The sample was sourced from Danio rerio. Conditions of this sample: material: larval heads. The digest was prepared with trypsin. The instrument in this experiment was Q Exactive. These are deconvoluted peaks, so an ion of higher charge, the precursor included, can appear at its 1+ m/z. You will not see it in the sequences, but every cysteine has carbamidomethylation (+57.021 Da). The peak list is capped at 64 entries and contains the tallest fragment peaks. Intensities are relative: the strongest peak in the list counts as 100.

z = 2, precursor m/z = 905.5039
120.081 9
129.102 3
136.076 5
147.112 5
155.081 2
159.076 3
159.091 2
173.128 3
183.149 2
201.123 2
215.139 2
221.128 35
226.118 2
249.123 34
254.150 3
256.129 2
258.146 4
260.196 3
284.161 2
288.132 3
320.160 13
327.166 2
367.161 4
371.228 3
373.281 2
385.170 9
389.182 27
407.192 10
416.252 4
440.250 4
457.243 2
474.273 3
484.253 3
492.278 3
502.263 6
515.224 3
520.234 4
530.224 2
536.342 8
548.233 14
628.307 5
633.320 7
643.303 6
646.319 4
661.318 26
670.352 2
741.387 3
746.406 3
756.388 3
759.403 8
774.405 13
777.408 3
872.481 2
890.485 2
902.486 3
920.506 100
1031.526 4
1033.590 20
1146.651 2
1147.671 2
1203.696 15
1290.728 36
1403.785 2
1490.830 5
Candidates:
* TFASISGLIPGTEYIIK (confident, 99%)
Chemical formula: C85H136N18O25
Calculated mass: 1808.9924 Da
Matched intensity: 80%
Backbone bonds with an ion: 11 of 16
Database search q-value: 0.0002
Precursor neutral mass: 1808.993 Da
Order not fixed by the main ion series: T1-F2, G7-L8, P10-E13
Peak annotations:
120.081 9 F immonium
129.102 3 y1-H2O
136.076 5 Y immonium
147.112 5 y1
155.081 2 int(PG)
159.076 3 int(AS)
159.091 2 ?
173.128 3 int(SI-CO)
183.149 2 ?
201.123 2 int(SI)
215.139 2 ?
221.128 35 a2
226.118 2 ?
249.123 34 b2
254.150 3 ?
256.129 2 int(PGT)
258.146 4 int(ISG)
260.196 3 y2
284.161 2 ?
288.132 3 ?
320.160 13 b3
327.166 2 ?
367.161 4 ?
371.228 3 int(ISGL)
373.281 2 y3
385.170 9 int(PGTE)
389.182 27 b4-H2O
407.192 10 b4
416.252 4 ?
440.250 4 ?
457.243 2 ?
474.273 3 ?
484.253 3 ?
492.278 3 ?
502.263 6 b5-H2O
515.224 3 ?
520.234 4 ?
530.224 2 ?
536.342 8 y4
548.233 14 int(PGTEY)
628.307 5 ?
633.320 7 ?
643.303 6 ?
646.319 4 b7-H2O
661.318 26 int(PGTEYI)
670.352 2 ?
741.387 3 ?
746.406 3 ?
756.388 3 ?
759.403 8 b8-H2O
774.405 13 ?
777.408 3 b8
872.481 2 b9-H2O
890.485 2 ?
902.486 3 ?
920.506 100 y8
1031.526 4 ?
1033.590 20 y9
1146.651 2 ?
1147.671 2 ?
1203.696 15 y11
1290.728 36 y12
1403.785 2 ?
1490.830 5 y14